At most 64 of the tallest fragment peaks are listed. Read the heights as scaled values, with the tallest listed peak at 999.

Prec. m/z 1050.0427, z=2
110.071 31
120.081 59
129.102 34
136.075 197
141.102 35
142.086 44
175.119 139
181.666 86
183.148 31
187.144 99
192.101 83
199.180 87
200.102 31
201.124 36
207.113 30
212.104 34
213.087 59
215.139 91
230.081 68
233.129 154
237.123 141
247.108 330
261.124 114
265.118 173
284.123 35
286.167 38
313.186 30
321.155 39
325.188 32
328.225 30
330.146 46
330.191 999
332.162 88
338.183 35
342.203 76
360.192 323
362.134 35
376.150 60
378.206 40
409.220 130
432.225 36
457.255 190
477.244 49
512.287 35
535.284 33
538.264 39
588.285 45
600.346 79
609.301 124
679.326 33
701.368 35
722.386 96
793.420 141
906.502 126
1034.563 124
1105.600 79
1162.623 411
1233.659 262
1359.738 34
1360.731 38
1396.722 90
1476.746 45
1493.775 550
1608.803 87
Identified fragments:
  136.075 immonium Y
  175.119 y1
  187.144 internal TL-CO
  200.102 internal AQ
  213.087 internal DP
  215.139 internal TL
  233.129 internal PY-CO
  237.123 a2
  247.108 b2-H2O
  261.124 internal PY
  265.118 b2
  313.186 internal AQL
  321.155 y2-NH3
  328.225 internal TLL
  332.162 internal PYA
  338.183 y2
  342.203 internal LLD
  360.192 b3-H2O
  376.150 internal DPY
  378.206 b3
  409.220 y3
  538.264 y4
  609.301 y5
  722.386 y6
  793.420 y7
  906.502 y8
  1034.563 y9
  1105.600 y10
  1162.623 y11
  1233.659 y12
  1396.722 y13
  1476.746 y14-NH3
  1493.775 y14
  1608.803 y15
Call: YTLLDPYAGAQLALAEAYR
Posterior probability: 99%
Molecular formula: C97H147N23O29
Calculated mass: 2098.0735 Da
Share of listed intensity explained: 65%
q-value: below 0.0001
Source protein: Phosphoribosylformylglycinamidine synthase subunit PurL (purL, P9WHL7)
Position in protein: 492-510
Protein's organism: Mycobacterium tuberculosis
Precursor neutral mass: 2098.071 Da

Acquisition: The sample is from Mycobacterium tuberculosis H37Rv. Digestion protease: trypsin. MS/MS acquired on Orbitrap Eclipse.